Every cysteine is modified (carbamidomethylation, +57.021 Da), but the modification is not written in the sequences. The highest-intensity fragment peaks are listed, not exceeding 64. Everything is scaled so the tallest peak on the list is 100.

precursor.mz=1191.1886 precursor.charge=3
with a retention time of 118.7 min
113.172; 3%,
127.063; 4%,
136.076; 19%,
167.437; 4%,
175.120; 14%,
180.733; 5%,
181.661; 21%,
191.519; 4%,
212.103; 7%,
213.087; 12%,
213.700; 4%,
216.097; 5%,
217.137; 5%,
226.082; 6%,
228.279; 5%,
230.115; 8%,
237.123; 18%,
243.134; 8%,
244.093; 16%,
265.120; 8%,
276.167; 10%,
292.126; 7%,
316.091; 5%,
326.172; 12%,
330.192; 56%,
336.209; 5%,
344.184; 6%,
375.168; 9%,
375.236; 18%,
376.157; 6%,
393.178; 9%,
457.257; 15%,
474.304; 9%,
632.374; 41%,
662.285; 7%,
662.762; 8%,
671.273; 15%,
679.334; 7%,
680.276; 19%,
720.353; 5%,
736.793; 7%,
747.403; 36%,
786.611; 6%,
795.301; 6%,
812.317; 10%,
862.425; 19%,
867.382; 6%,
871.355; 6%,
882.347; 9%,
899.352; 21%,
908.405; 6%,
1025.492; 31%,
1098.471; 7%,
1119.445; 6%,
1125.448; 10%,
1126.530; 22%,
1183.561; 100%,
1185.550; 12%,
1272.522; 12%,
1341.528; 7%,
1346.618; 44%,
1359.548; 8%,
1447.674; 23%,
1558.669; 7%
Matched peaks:
175.120  y1
276.167  y2
375.236  y3
474.304  y4
632.374  y6
747.403  y7
862.425  y8
1025.492  y9
1126.530  y10
1183.561  y11
1346.618  y12
1447.674  y13
244.093  b2
812.317  b8
899.352  b9
1125.448  b11
1272.522  b12
1359.548  b13
680.276  b13²⁺
226.082  b2-H2O
1341.528  b13-H2O
671.273  b13-H2O²⁺
736.793  b14-H2O²⁺
216.097  a2
871.355  a9
212.103  internal QT-H2O
230.115  internal QT
237.123  internal TY-CO
243.134  internal LE
265.120  internal TY
326.172  internal LET-H2O
344.184  internal LET
375.168  internal TYQ-H2O
393.178  internal TYQ
136.076  Y immonium
Match: NEGADSTHSPEFSMLETYQTYGTYDDSAVVTR
Estimated probability: 0.99
Could also be: n/a
Modifications: none; Chemical formula: C152H223N39O59S; Theoretical neutral mass: 3570.5369 Da; Mass error: +2.0 ppm; Backbone bonds with an ion: 18 of 31; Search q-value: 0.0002; Protein match: Lysine--tRNA ligase 1 (lysS1, P9WFU9); Order taken from the database: N1-E2, G3-H8, P10-E11, M14-Q19, S27-A28

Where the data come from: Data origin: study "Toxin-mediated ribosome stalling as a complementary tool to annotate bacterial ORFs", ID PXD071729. organism=Mycobacterium tuberculosis H37Rv. Enzyme: trypsin. The spectra were recorded on Orbitrap Eclipse.